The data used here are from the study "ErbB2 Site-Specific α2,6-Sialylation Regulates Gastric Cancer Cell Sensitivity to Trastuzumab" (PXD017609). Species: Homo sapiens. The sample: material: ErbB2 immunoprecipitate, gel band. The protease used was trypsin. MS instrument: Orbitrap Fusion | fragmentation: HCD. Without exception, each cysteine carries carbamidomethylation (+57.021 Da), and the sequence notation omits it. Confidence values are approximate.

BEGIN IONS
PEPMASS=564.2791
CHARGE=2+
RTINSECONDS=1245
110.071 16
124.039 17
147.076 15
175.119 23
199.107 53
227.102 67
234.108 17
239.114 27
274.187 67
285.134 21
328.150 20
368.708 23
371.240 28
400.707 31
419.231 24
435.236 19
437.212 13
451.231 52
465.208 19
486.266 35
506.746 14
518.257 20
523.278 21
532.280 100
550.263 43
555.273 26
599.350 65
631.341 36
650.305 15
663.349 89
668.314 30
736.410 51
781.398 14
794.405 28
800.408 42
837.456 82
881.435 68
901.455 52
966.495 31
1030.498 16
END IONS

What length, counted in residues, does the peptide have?
Its length is 9 residues.

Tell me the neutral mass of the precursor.
Using (m/z − 1.00728) × 2, the mass is 1126.544 Da.

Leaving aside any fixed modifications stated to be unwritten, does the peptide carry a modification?
Yes, report oxidation on M7.

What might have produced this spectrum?
1) PETHLDM[Oxidation]LR | firm, 99%

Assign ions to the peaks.
* 110.071 = immonium H
* 175.119 = y1
* 199.107 = a2
* 227.102 = b2
* 239.114 = int(TH)
* 328.150 = b3
* 368.708 = y6-CH4SO++
* 371.240 = y3-CH4SO
* 400.707 = y6++
* 419.231 = y7-CH4SO++
* 435.236 = y3
* 437.212 = a4
* 451.231 = y7++
* 465.208 = b4
* 486.266 = y4-CH4SO
* 506.746 = y8-H2O++
* 532.280 = p-CH4SO++
* 550.263 = y4
* 555.273 = p-H2O++
* 599.350 = y5-CH4SO
* 663.349 = y5
* 736.410 = y6-CH4SO
* 800.408 = y6
* 837.456 = y7-CH4SO
* 901.455 = y7
* 966.495 = y8-CH4SO
* 1030.498 = y8

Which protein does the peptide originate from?
Receptor tyrosine-protein kinase erbB-2 (ERBB2, P04626), residues 39 to 47.

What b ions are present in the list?
b2, b3 and b4.

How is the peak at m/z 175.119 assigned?
That peak, m/z 175.119, is y1: the last residue (R), charge 1+.